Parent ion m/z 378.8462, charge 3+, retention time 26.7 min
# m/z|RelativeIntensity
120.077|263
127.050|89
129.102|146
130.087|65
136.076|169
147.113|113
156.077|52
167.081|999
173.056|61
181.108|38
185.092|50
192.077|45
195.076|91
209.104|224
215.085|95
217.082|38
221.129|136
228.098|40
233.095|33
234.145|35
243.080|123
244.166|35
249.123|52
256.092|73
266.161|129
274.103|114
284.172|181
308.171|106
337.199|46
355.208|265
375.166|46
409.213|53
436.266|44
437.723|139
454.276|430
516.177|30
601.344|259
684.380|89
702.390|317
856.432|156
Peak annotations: 454.276 = y4 | 702.390 = y6 | 355.208 = y3 | 601.344 = y5 | 209.104 = int. AH | 284.172 = y2 | 856.432 = y8-H2O | 129.102 = y1-H2O | 437.723 = y8^2+ | 221.129 = int. TF-CO | 266.161 = y2-H2O | 243.080 = b2-H2O | 274.103 = int. GDT | 147.113 = y1 | 308.171 = int. VAH | 684.380 = y6-H2O | 256.092 = int. GDT-H2O | 130.087 = y1-NH3 | 173.056 = int. GD | 409.213 = y7^2+ | 249.123 = int. TF | 337.199 = y3-H2O | 436.266 = y4-H2O | 181.108 = int. AH-CO | 217.082 = int. DT | 233.095 = a2 | 516.177 = b5-H2O
ID: EMGDTFVAHK (99%)
Monoisotopic mass: 1133.5175 Da; Matched intensity: 63%; Bonds covered: 8 of 9; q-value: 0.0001; Taxon: Plasmodium falciparum; Order not fixed by the main ion series: E1-M2

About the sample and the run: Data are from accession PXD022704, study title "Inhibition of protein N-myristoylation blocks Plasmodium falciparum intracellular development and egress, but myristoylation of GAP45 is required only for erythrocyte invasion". Species: Plasmodium falciparum 3D7. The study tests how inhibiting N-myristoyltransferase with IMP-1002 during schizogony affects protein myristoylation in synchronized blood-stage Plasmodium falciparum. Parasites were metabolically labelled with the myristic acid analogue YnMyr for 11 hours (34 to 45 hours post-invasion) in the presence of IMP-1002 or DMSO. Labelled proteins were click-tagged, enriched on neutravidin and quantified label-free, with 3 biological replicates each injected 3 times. Sample details: strain: 3D7; material: schizont-stage parasites (saponin-lysed infected erythrocytes); treatment: vehicle (DMSO); time: 11 hours labelling, 34 to 45 hours post-invasion; medium: RPMI 1640 with Albumax II; extract: YnMyr-labelled proteins, neutravidin enriched. Peptides were generated by digestion with trypsin. Run on Q Exactive.